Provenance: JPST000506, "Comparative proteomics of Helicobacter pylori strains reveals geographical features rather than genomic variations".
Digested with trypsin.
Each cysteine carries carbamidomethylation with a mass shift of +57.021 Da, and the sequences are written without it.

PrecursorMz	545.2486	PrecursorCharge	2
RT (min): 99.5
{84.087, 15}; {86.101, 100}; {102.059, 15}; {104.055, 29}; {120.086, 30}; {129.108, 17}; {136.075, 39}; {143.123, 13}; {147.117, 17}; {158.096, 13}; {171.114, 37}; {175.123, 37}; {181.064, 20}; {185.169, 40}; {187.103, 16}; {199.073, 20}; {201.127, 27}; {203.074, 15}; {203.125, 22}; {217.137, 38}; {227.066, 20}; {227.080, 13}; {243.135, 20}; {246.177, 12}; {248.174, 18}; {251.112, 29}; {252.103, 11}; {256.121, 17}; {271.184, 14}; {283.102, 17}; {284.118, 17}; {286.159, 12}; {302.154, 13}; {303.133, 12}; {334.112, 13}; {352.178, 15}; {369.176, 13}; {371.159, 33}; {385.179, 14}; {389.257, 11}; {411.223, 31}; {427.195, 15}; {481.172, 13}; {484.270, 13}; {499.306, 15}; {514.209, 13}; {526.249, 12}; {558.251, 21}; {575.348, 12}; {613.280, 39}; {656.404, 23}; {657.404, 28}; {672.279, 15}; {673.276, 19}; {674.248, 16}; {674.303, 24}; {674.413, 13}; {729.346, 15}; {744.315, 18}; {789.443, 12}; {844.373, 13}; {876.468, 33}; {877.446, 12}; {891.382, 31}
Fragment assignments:
- y3 +YTK, 411.223
- y4 +D, 526.249
- y5 +S, 613.280
- y6 +M, 744.315
- y7 +F, 891.382
- a2, 171.114
- imm(M), 104.055
- imm(Y), 136.075
Suggested sequence: TPFMSDYTK [confident, 99%]
Formula: C49H72N10O16S | Theoretical neutral mass: 1088.4848 Da | Share of listed intensity explained: 18% | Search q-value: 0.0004 | Order taken from the database: T1-P2, Y7-K9